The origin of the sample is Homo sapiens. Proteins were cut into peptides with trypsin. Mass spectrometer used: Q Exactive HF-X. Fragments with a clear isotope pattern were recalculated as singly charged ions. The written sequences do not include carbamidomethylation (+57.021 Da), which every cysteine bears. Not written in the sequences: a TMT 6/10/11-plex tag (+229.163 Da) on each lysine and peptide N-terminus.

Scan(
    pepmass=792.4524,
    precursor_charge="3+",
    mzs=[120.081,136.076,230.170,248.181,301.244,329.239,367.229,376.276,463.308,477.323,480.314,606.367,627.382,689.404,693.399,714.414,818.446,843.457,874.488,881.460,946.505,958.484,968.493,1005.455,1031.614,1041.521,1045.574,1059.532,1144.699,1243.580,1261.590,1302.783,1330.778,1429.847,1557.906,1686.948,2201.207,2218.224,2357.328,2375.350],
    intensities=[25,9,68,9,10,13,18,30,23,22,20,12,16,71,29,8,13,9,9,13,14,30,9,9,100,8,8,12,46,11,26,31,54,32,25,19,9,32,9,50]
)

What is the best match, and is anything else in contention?
VTEKDIWVQEPESK
Probability: 99%
Runners-up: none

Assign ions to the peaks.
b5 1031.614; y4 689.404; cleaved tag 230.170; b7 1330.778; parent 2375.350; b6 1144.699; b8 1429.847; a7 1302.783; y1 376.276; b9 1557.906; y2 463.308; b10 1686.948; y6 946.505; y5 818.446; b1 329.239; a1 301.244; y7 1045.574